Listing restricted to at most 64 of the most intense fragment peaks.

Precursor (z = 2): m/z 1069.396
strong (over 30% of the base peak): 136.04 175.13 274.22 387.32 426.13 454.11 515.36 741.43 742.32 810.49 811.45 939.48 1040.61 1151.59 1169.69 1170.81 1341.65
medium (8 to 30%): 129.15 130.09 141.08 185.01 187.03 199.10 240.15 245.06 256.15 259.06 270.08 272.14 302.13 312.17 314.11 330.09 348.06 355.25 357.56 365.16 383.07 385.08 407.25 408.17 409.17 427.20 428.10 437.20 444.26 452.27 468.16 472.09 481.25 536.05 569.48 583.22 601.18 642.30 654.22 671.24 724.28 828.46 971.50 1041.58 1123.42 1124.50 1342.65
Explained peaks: 175.13: y1, 199.10: b2-H3PO4, 256.15: y2-H2O, 274.22: y2, 314.11: b3-H3PO4, 387.32: y3, 472.09: b5-H3PO4, 515.36: y4, 601.18: b6-H3PO4, 671.24: a6, 741.43: y6, 742.32: y6 13C, 810.49: y7-H3PO4, 939.48: y8-H3PO4, 1040.61: y9-H3PO4, 1041.58: y9-H3PO4 13C, 1169.69: y10-H3PO4, 1170.81: y10-H3PO4 13C, 1341.65: y12-H3PO4, 1342.65: y12-H3PO4 13C
Peptide: ES(+79.97)DSAEGDETES(+79.97)PEQLVR
Match confidence: tentative
Other possibilities: ESDS(+79.97)AEGDETES(+79.97)PEQLVR (doubtful); ES(+79.97)DSAEGDET(+79.97)ESPEQLVR (doubtful); ESDS(+79.97)AEGDET(+79.97)ESPEQLVR (doubtful)
The site of the modification is ambiguous.
Measured neutral mass: 2136.777 Da

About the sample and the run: The sample originates from Mus musculus. The mass spectrometer used for acquisition was Orbitrap Fusion Lumos. Fragment m/z values are accurate only to about 0.5.